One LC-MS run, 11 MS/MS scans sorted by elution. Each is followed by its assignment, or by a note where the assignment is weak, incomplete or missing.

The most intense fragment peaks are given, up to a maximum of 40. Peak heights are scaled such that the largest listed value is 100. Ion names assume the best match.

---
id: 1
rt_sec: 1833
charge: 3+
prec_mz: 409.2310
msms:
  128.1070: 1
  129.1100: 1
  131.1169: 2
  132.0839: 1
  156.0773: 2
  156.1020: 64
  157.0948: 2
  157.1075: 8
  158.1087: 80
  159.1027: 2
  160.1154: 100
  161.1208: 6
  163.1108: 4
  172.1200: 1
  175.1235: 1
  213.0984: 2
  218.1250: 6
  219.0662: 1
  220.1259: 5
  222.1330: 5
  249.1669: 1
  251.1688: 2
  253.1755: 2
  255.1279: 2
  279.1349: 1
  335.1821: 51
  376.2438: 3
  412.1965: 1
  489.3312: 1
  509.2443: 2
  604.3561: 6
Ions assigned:
y1 +H: 156.0773
y2 +G: 213.0984
y4 +AQ: 412.1965
y5 +P: 509.2443
y5++: 255.1279
b1 +[iTRAQ8plex]-A: 376.2438
b2 +I: 489.3312
b3 +D: 604.3561
Plausible peptides:
  [iTRAQ8plex]-AIDIPAQGH (strong, 85%)
  anything else (very weak, 15%)

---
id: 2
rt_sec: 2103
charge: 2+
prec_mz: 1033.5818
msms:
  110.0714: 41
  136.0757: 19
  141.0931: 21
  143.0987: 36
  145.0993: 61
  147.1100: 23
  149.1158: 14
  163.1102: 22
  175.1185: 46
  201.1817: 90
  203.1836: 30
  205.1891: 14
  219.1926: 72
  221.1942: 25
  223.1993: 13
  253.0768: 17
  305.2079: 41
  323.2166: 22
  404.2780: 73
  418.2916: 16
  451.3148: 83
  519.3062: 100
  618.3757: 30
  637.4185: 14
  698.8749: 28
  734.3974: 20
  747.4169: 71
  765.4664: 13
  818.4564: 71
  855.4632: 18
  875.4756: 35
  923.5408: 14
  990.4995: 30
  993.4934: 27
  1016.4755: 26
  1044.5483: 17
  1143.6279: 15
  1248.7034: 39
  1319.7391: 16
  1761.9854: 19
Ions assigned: no ion series assigned
Plausible peptides: unknown

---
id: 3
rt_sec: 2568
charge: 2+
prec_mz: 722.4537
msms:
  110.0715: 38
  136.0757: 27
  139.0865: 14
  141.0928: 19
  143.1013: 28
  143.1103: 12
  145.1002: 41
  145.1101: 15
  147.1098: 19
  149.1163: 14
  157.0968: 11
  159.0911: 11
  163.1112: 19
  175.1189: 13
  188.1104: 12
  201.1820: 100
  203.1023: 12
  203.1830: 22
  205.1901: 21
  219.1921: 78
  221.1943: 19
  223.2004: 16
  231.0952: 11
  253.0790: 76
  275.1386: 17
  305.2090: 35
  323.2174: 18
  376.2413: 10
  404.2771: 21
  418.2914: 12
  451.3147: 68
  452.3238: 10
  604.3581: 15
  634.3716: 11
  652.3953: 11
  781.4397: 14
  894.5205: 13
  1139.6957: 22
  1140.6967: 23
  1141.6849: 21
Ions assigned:
y1 +K[iTRAQ8plex]: 451.3147
b1 +[iTRAQ8plex]-V: 404.2771
b3 +ET: 634.3716
b4 +F: 781.4397
b5 +I: 894.5205
tag ion: 305.2090
Plausible peptides:
  [iTRAQ8plex]-VETFIVK[iTRAQ8plex] (moderate, 65%)
  anything else (very weak, 35%)

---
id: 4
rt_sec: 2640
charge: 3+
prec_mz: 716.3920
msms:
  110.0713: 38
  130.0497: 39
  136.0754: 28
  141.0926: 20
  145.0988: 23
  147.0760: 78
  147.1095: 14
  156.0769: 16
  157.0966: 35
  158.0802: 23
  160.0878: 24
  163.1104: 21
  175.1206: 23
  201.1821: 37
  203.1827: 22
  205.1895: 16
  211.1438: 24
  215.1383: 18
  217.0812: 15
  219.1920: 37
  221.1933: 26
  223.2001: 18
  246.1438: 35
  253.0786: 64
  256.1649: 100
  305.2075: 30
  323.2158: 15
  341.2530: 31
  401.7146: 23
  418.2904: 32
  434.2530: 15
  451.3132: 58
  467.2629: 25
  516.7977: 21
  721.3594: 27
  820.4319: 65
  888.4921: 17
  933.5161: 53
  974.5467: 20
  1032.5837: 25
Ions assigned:
y1 +K[iTRAQ8plex]: 451.3132
b4: 721.3594
b5 +V: 820.4319
Plausible peptides:
  [iTRAQ8plex]-DAETVFRESENLK[iTRAQ8plex] at M+1 (weak, 45%)
  anything else (weak, 55%)

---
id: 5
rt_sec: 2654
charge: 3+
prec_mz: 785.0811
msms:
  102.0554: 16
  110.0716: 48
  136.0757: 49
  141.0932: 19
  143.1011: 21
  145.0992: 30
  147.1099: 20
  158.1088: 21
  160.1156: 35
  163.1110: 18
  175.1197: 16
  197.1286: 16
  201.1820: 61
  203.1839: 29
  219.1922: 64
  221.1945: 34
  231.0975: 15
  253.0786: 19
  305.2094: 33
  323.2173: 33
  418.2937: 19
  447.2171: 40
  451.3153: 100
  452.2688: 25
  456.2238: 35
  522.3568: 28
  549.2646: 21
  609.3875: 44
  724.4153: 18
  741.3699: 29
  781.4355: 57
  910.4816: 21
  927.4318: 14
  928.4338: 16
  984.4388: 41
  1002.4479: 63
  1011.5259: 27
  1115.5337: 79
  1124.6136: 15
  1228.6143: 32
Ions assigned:
y1 +K[iTRAQ8plex]: 451.3153
y2 +A: 522.3568
y3 +S: 609.3875
y4 +D: 724.4153
y5 +G: 781.4355
y6 +E: 910.4816
y7 +T: 1011.5259
y8 +L: 1124.6136
b4: 741.3699
b6 +C[Carbamidomethyl]T: 1002.4479
b7 +L: 1115.5337
b8 +I: 1228.6143
b6-H2O: 984.4388
int(TE): 231.0975
immonium E: 102.0554
Plausible peptides:
  [iTRAQ8plex]-FSSDC[Carbamidomethyl]TLILTEGDSAK[iTRAQ8plex] at M+1 (very strong, 99%)

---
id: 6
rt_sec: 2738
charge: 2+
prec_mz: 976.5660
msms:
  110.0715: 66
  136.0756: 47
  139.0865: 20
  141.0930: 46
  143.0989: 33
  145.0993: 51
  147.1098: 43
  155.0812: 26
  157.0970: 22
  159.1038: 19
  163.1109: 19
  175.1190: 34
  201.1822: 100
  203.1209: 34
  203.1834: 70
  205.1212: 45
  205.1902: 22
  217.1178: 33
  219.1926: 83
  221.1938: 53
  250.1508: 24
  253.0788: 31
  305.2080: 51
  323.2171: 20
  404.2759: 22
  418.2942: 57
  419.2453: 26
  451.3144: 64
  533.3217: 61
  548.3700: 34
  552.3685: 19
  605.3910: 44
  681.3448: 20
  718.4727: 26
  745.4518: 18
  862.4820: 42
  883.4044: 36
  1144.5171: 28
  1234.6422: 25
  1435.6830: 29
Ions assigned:
y1 +K[iTRAQ8plex]: 451.3144
y2 +P: 548.3700
y3 +G: 605.3910
y4 +I: 718.4727
b1 +[iTRAQ8plex]-L: 418.2942
b2 +D: 533.3217
b5 +TLD: 862.4820
b9: 1234.6422
Plausible peptides:
  [iTRAQ8plex]-LDTLDVSADIGPK[iTRAQ8plex] (very strong, 99%)

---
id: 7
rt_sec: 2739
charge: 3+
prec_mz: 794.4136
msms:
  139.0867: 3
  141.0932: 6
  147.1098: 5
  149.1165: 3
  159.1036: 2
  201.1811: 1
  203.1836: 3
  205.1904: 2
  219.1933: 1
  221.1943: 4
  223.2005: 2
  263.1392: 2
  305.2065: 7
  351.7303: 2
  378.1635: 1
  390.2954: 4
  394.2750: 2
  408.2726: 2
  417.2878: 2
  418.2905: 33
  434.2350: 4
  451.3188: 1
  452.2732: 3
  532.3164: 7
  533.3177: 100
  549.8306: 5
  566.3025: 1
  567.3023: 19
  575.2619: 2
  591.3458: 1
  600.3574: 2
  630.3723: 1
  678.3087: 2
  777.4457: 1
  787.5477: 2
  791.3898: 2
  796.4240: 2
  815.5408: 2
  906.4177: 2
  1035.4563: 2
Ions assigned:
y4: 434.2350
y6 +ED: 678.3087
y7 +I: 791.3898
y8 +D: 906.4177
y9 +E: 1035.4563
b3++ +[iTRAQ8plex]-RLQ: 351.7303
b4 +I: 815.5408
b4++: 408.2726
b7++ +PAD: 549.8306
b8++ +T: 600.3574
b8-H2O++: 591.3458
a4: 787.5477
Plausible peptides:
  [iTRAQ8plex]-RLQIPADTFEDIEDGTTR (strong, 90%)

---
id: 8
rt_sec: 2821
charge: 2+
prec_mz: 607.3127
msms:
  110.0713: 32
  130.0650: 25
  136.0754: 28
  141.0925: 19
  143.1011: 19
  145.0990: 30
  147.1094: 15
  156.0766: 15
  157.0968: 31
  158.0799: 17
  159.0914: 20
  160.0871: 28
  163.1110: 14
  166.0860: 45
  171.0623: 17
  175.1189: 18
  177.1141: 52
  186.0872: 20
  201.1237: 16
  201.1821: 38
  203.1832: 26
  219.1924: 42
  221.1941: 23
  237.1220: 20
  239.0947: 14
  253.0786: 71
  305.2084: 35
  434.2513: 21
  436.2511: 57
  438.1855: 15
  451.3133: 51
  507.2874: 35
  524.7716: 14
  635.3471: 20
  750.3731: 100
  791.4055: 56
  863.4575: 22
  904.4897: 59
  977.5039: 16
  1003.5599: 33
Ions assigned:
y1 +F: 166.0860
y2 +A: 237.1220
b1 +[iTRAQ8plex]-M: 436.2511
b2 +A: 507.2874
b3 +Q: 635.3471
b4 +D: 750.3731
b5 +L: 863.4575
b6 +N: 977.5039
Plausible peptides:
  [iTRAQ8plex]-MAQDLNAF (very strong, 99%)

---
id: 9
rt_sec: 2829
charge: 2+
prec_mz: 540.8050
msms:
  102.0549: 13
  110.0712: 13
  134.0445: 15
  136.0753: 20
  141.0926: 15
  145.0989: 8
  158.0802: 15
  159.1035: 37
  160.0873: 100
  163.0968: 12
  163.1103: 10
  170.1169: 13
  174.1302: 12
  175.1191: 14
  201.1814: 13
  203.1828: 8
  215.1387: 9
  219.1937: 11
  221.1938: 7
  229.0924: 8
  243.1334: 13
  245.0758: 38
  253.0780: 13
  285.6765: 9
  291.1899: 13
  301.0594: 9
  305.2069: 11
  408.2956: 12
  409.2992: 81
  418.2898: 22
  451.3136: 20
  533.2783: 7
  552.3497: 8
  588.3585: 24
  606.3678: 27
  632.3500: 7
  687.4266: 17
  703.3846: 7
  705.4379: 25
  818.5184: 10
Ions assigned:
y1 +D: 134.0445
b1 +[iTRAQ8plex]-L: 418.2898
b3 +TS: 606.3678
b4 +V: 705.4379
b5 +L: 818.5184
y2-H2O: 245.0758
b3-H2O: 588.3585
b4-H2O: 687.4266
immonium E: 102.0549
tag ion: 305.2069
Plausible peptides:
  [iTRAQ8plex]-LTSVLED (very strong, 98%)

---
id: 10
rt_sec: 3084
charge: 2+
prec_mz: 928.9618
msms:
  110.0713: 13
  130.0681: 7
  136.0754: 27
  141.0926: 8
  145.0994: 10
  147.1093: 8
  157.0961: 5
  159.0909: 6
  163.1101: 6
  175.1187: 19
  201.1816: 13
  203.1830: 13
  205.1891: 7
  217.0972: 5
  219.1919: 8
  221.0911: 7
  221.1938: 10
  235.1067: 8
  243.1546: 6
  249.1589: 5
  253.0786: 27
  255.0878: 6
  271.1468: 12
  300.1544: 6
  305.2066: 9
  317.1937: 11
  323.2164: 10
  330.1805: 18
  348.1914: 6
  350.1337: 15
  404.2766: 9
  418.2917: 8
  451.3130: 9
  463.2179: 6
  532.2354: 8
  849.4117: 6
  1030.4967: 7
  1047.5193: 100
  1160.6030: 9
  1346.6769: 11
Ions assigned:
y1 +R: 175.1187
y3 +AA: 317.1937
y9: 849.4117
y11 +PT: 1047.5193
y12 +I: 1160.6030
y14 +GE: 1346.6769
b2 +FS: 235.1067
b3 +L: 348.1914
y11-NH3: 1030.4967
b2-H2O: 217.0972
b3-H2O: 330.1805
int(YG): 221.0911
int(GEI): 300.1544
int(YGE): 350.1337
int(LYGE): 463.2179
immonium Y: 136.0754
Plausible peptides:
  FSLYGEIPTGGFAAEAAR (strong, 90%)

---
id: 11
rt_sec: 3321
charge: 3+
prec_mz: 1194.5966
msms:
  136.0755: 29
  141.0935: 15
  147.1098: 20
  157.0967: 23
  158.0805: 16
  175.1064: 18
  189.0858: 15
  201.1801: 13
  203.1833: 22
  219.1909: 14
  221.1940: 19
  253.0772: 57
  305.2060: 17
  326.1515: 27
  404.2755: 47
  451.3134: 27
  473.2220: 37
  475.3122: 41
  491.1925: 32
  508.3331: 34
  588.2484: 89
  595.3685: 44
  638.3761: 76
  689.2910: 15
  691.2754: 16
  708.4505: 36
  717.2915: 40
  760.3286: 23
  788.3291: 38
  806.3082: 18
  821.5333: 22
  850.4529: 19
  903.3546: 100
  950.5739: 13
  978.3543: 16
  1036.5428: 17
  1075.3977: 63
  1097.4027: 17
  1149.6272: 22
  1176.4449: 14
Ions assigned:
y1 +K[iTRAQ8plex]: 451.3134
y2 +G: 508.3331
y3 +S: 595.3685
y4 +L: 708.4505
y5 +I: 821.5333
y6 +E: 950.5739
b1 +[iTRAQ8plex]-V: 404.2755
b2 +A: 475.3122
b3 +Y: 638.3761
b5 +PD: 850.4529
b6 +W: 1036.5428
b7 +I: 1149.6272
immonium Y: 136.0755
Plausible peptides:
  [iTRAQ8plex]-VAYPDWIM[Oxidation]DDAELTNGYEDLEILSGK[iTRAQ8plex] (strong, 90%)

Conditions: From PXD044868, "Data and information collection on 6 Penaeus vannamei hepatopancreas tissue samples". The sample was obtained from Penaeus vannamei. Recorded for this sample: material: hepatopancreas; treatment: white spot syndrome virus infection; time: 12 h post infection. The peptides result from digestion with trypsin. These spectra were measured on Q Exactive HF.